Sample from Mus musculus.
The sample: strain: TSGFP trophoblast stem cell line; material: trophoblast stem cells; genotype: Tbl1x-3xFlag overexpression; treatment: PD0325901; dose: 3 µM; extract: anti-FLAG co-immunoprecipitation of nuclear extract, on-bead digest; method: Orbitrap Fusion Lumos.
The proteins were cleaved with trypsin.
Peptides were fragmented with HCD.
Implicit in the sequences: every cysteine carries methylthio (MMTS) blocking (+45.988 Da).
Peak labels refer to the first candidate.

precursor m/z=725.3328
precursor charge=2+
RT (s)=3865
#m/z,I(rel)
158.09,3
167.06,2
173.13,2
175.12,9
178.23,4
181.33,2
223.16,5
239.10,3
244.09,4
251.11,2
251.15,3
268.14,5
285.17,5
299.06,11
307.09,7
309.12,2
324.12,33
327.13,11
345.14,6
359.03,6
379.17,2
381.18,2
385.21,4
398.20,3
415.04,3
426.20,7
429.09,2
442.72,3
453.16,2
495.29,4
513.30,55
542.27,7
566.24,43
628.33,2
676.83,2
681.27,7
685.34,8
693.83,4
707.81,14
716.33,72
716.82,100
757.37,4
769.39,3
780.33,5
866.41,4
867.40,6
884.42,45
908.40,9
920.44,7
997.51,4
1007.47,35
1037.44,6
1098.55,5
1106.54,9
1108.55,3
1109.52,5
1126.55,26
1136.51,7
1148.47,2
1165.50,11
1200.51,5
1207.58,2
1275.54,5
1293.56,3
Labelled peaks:
175.12 → y1+
324.12 → y2+
453.16 → y3+
566.24 → y4+
681.27 → y5+
780.33 → y6+
908.40 → y7+
1037.44 → y8+
1165.50 → y9+
285.17 → b2+
542.27 → b4+
769.39 → b6+
884.42 → b7+
442.72 → b7++
997.51 → b8+
1126.55 → b9+
1275.54 → b10+
158.09 → y1-NH3+
307.09 → y2-NH3+
1148.47 → y9-NH3+
268.14 → b2-NH3+
866.41 → b7-H2O+
867.40 → b7-NH3+
1109.52 → b9-NH3+
1098.55 → a9+
716.33 → precursor-H2O++
716.82 → precursor-NH3++
Best match: QRQEQVDLECR 99%
Calculated monoisotopic mass: 1448.6500 Da | Matched intensity: 63% | Observed mass: 1448.651 Da
Looks chimeric with: GDATVSYEDPPTAK, 2+, precursor 725.84. Ions: b3+ 244.09, b4+ 345.14, y5+ 513.30, y6+ 628.33, y7+ 757.37, y8+ 920.44, y9+ 1007.47, y10+ 1106.54, y11+ 1207.58